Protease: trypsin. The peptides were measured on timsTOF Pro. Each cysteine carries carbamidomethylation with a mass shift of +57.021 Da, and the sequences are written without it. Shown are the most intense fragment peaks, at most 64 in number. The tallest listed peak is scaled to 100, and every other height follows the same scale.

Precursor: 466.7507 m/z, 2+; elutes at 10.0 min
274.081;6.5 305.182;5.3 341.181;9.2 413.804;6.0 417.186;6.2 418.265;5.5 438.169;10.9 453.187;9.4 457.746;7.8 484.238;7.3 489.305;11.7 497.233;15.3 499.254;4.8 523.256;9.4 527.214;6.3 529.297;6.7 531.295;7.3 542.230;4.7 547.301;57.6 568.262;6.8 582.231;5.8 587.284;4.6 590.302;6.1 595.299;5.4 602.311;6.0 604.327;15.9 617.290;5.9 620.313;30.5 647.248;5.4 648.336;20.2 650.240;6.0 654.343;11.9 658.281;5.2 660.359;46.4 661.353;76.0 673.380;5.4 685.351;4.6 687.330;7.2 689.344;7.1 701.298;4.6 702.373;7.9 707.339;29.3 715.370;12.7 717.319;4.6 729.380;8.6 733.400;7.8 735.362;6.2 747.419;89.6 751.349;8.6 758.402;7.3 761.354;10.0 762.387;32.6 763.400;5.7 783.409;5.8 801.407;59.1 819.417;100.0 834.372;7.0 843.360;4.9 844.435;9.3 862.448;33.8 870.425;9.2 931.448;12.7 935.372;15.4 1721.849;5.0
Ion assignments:
y3: 305.182
y4: 418.265
parent-H2O++: 457.746
y5: 489.305
b6-H2O: 497.233
y6: 604.327
y7: 661.353
y8: 762.387
y9-H2O: 801.407
y9: 819.417
Potential peptides:
  LGTGDALASK (99%)
PTMs: none; Monoisotopic mass: 931.4975 Da; Explained intensity: 34%; Bond coverage: 7 of 9; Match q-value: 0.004; Peptide ends: one end was not made by the enzyme